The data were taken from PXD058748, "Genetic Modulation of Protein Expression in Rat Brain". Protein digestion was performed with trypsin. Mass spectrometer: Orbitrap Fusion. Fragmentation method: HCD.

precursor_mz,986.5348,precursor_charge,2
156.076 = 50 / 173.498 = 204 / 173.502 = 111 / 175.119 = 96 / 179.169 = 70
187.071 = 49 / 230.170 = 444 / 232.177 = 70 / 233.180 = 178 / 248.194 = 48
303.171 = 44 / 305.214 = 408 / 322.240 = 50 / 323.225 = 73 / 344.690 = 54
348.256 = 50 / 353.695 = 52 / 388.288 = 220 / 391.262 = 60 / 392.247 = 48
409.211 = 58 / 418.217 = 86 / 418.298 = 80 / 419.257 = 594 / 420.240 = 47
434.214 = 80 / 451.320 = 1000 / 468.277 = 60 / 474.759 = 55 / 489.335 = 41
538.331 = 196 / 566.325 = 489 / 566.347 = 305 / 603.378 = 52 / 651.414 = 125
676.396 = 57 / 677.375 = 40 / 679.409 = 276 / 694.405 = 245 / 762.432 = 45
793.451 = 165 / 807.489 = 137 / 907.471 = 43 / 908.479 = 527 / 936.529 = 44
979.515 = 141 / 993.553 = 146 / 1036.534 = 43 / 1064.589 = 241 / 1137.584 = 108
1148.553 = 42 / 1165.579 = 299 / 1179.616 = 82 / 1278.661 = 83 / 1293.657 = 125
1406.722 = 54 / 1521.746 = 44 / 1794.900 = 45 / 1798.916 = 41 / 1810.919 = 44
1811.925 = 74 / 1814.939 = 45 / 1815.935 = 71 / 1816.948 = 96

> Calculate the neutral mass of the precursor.
Evaluating 2 × (m/z − 1.00728) gives 1971.055 Da.

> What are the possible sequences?
  [TMTpro]-NFINDAGEIQDK[TMTpro] | near certain

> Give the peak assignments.
187.071: int(DA)
305.214: cleaved tag
391.262: a1
419.257: b1
451.320: y1
538.331: a2
566.325: b2
566.347: y2
651.414: a3
676.396: y3-H2O
677.375: y3-NH3
679.409: b3
694.405: y3
793.451: b4
807.489: y4
908.479: b5
936.529: y5
979.515: b6
993.553: y6
1036.534: b7
1064.589: y7
1137.584: a8
1148.553: b8-NH3
1165.579: b8
1179.616: y8
1278.661: b9
1293.657: y9
1406.722: b10
1521.746: b11

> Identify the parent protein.
Enoyl-CoA delta isomerase 2 (Eci3, A0A0G2K277), residues 166 to 177; number of other genes with the same peptide: 1.

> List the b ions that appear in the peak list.
b1, b2, b3, b4, b5, b6, b7, b8, b9, b10 and b11.